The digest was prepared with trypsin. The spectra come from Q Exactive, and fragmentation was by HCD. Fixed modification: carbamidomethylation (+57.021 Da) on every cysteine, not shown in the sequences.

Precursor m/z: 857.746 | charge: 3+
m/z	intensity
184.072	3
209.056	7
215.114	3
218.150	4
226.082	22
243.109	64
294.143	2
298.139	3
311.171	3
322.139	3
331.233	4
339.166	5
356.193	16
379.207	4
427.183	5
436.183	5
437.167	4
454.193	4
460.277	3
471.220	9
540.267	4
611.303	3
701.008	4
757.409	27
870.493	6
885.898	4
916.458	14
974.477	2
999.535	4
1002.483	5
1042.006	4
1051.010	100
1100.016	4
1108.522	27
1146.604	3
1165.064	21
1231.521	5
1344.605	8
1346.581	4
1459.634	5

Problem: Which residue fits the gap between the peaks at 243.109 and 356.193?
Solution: The gap equals 113.084 and corresponds to leucine or isoleucine (L/I), which has a residue mass of 113.084.

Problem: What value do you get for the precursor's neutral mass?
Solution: Taking the proton mass 1.00728 off the m/z and then multiplying by 3 gives 2570.216 Da.

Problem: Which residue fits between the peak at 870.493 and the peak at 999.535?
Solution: For a gap of 129.042, the match is glutamate (E), with residue mass 129.043.

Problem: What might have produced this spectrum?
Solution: NQIDPGDGEDRDLFELPAEELAK
Match probability: 99%
Other contenders: nothing close

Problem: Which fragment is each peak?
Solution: 218.150 (y2) | 331.233 (y3) | 460.277 (y4) | 757.409 (y7) | 379.207 (y7^2) | 870.493 (y8) | 999.535 (y9) | 1146.604 (y10) | 916.458 (y16^2) | 1002.483 (y18^2) | 1051.010 (y19^2) | 1108.522 (y20^2) | 1165.064 (y21^2) | 243.109 (b2) | 356.193 (b3) | 471.220 (b4) | 1042.006 (y19-H2O^2) | 1100.016 (y20-NH3^2) | 226.082 (b2-NH3) | 339.166 (b3-NH3) | 454.193 (b4-NH3) | 215.114 (a2) | 298.139 (int. PAE) | 427.183 (int. PAEE) | 540.267 (int. PAEEL) | 611.303 (int. PAEELA)

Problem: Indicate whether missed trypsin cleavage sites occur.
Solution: The number of missed sites is 1: after R11.

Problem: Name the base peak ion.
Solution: m/z 1051.010 is due to y19^2, that is, the last 19 residues (PGDGEDRDLFELPAEELAK), charge 2+.

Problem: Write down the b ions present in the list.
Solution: b2, b3 and b4.